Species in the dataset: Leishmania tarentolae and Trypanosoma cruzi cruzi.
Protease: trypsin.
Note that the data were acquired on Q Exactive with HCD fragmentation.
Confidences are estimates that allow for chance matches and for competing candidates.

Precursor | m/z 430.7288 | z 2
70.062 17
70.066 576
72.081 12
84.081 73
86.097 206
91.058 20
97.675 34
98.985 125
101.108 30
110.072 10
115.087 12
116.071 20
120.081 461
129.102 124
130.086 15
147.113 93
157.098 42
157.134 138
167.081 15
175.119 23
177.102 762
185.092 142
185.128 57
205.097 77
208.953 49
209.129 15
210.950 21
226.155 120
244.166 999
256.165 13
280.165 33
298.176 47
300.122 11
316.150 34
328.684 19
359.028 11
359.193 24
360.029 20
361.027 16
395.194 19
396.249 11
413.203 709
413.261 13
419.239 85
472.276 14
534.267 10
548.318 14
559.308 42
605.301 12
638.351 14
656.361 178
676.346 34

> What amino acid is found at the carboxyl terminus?
That is lysine (K).

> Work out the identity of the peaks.
147.113 [y1 +K], 244.166 [y2 +P], 359.193 [y3 +D], 472.276 [y4 +L], 559.308 [y5 +S], 656.361 [y6 +P], 328.684 [y6^2], 205.097 [b2 +GF], 129.102 [y1-H2O], 130.086 [y1-NH3], 226.155 [y2-H2O], 638.351 [y6-H2O], 177.102 [a2], 157.098 [internal PS-CO], 167.081 [internal PS-H2O], 185.092 [internal PS], 280.165 [internal PSL-H2O], 298.176 [internal PSL], 316.150 [internal SLD], 413.203 [internal PSLD], 70.066 [Imm-P], 84.081 [Imm-K-NH3], 86.097 [Imm-L/I], 101.108 [Imm-K], 120.081 [Imm-F]

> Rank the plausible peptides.
GFPSLDPK
Confidence in the match: 99%
Other contenders: nothing close